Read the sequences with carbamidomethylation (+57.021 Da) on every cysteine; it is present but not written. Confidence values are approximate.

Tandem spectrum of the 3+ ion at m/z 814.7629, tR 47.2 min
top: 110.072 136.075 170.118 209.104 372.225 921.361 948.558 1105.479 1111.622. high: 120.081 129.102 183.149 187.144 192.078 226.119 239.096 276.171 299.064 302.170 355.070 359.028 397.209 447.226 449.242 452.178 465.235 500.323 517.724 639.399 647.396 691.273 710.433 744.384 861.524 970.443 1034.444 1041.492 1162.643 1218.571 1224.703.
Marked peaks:
- 372.225: y3 +PQK
- 500.323: y4 +K
- 647.396: y5 +F
- 861.524: y6 +K[+86.0368]
- 948.558: y7 +S
- 1111.622: y8 +Y
- 1224.703: y9 +L
- 209.104: b2 +AH
- 691.273: b6
- 921.361: b8 +TE
- 1034.444: b9 +L
- 517.724: b9²⁺
- 1105.479: b10 +A
- 1218.571: b11 +I
- 129.102: y1-H2O
- 452.178: b8-H2O²⁺
- 970.443: b9-CH4SO
- 1041.492: b10-CH4SO
- 226.119: internal PQ
- 276.171: internal FK
- 302.170: internal SK[+86.0368]
- 447.226: internal YSK[+86.0368]-H2O
- 449.242: internal SK[+86.0368]F
- 465.235: internal YSK[+86.0368]
- 110.072: immonium H
- 120.081: immonium F
- 136.075: immonium Y
Possible sequences:
1. AHMGM[+15.9949]FTELAILYSK[+86.0368]FKPQK | 0.55
2. AHM[+15.9949]GMFTELAILYSK[+86.0368]FKPQK | 0.35
Observed mass: 2441.267 Da

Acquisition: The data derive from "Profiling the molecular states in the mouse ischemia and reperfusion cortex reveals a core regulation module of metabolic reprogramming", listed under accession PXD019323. Material from Mus musculus was analysed. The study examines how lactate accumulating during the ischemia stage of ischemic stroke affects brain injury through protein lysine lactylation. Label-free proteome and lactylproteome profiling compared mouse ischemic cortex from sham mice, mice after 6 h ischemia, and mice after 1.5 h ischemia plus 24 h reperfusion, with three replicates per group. Proteolysis: trypsin. Acquired on Q Exactive Plus with HCD.